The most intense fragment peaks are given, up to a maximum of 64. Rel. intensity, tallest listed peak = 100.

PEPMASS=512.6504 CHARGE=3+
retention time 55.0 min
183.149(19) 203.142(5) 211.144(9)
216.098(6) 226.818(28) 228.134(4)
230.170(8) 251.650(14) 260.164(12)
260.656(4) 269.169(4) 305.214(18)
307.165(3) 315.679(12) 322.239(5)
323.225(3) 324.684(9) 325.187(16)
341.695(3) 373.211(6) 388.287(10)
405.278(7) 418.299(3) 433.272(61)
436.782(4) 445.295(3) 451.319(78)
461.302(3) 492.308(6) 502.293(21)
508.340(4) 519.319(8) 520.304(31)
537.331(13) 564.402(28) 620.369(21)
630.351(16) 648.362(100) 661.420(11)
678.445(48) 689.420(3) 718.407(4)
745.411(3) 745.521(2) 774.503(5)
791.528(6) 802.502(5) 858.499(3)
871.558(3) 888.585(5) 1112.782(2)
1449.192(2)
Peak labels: 451.32 y(1) +K[TMTpro] | 564.40 y(2) +L | 678.45 y(3) +N | 791.53 y(4) +L | 888.59 y(5) +P | 433.27 b(1) +[TMTpro]-Q | 520.30 b(2) +S | 648.36 b(3) +Q | 745.41 b(4) +P | 858.50 b(5) +L | 661.42 y(3)-NH3 | 774.50 y(4)-NH3 | 871.56 y(5)-NH3 | 502.29 b(2)-H2O | 630.35 b(3)-H2O | 405.28 a(1) | 492.31 a(2) | 620.37 a(3) | 183.15 internal-PL-CO | 211.14 internal-PL | 216.10 internal-SQ | 228.13 internal-LN | 325.19 internal-PLN | 305.21 cleaved tag
Top hit: [TMTpro]-QSQPLNLK[TMTpro] [0.99]
Calculated monoisotopic mass: 1534.9328 Da | Precursor error: -2.2 ppm | Bonds covered: 7 of 7 | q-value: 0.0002 | Protein's organism: Bdellovibrio bacteriovorus | Observed mass: 1534.929 Da

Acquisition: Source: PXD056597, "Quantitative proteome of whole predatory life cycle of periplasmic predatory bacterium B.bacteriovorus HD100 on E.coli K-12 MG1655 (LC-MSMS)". Derived from Bdellovibrio bacteriovorus HD100. Sample details: strain: HD100 and K-12 MG1655; material: cell pellet; genotype: wild type; medium: Ca/HEPES buffer. Digestion protease: trypsin. MS/MS acquired on Orbitrap Fusion Lumos.